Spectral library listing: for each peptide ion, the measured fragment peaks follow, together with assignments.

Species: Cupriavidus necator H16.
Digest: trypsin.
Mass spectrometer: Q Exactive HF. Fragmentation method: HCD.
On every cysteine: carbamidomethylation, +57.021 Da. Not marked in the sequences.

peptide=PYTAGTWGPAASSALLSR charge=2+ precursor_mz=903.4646
136.076 7 imm Y
159.092 4 imm W
175.119 7 y1
233.129 29 a2
261.124 25 b2
262.151 7 y2
265.119 3 int. YT
318.145 5
344.161 12 b3-H2O
362.171 28 b3
375.235 6 y3
389.182 4
415.198 9 b4-H2O
433.209 9 b4
472.219 6 b5-H2O
488.318 4 y4
490.229 5 b5
499.230 4
555.257 4
573.267 18 b6-H2O
591.277 7 b6
646.388 4 y6
699.403 6
731.347 3
733.421 13 y7
749.362 7 a7
759.346 12 b7-H2O
777.359 5 b7
804.457 9 y8
816.367 6 b8-H2O
875.497 4 y9
894.457 16 prec-H2O²⁺
972.548 59 y10
1029.569 100 y11
1215.649 53 y12
1316.697 18 y13
1355.714 4 y14-H2O
1373.719 34 y14
1444.757 17 y15
1545.804 16 y16
Estimated probability: 99%

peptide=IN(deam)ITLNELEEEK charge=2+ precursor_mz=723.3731
101.071 15
120.081 13
129.102 15 y1-H2O
147.113 17 y1
169.134 17
180.102 70
183.113 15
187.144 22 int. IT-CO
197.129 28 int. IT-H2O
200.140 14 int. LN-CO
201.124 34 a2
215.139 31 int. IT
228.134 33 int. LN
229.118 70 b2
261.127 35
276.156 15 y2
330.166 15 int. N(deam)IT
342.202 15 b3
363.188 15
389.185 27
405.198 15 y3
425.239 29 b4-H2O
443.250 24 b4
488.254 16
534.240 21 y4
647.325 25 y5
658.377 32
729.415 30
776.368 19 y6
842.500 21
843.500 31
890.410 74 y7
955.582 25
956.586 52
1003.495 58 y8
1055.654 21
1104.543 100 y9
1183.713 24
1217.627 36 y10
1332.655 33 y11
Estimated probability: 99%